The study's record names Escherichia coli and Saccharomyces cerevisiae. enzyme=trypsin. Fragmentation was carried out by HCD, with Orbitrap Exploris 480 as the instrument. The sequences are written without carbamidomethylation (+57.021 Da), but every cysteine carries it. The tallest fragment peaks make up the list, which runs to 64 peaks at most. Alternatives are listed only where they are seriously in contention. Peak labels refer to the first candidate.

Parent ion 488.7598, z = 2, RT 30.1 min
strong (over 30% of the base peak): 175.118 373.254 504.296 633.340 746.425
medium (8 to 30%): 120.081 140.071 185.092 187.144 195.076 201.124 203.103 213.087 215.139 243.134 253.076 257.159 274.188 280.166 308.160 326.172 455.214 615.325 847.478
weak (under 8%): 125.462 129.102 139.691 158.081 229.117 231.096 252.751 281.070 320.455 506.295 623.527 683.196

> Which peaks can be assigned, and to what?
175.118,y1
274.188,y2
373.254,y3
504.296,y4
633.340,y5
746.425,y6
847.478,y7
231.096,b2
257.159,y2-NH3
615.325,y5-H2O
213.087,b2-H2O
326.172,b3-H2O
455.214,b4-H2O
203.103,a2
187.144,internal-TL-CO
215.139,internal-TL
243.134,internal-LE

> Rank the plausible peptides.
ETLEMVVR
Confidence: 0.99

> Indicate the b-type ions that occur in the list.
b2.

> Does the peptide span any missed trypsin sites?
No missed cleavages.

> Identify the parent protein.
D-amino acid dehydrogenase (dadA, P0A6J7, Escherichia coli), residues 329 to 336.

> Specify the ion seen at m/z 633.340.
Ion: y5. m/z: 633.340. Corresponds to the last 5 residues (EMVVR), charge 1+.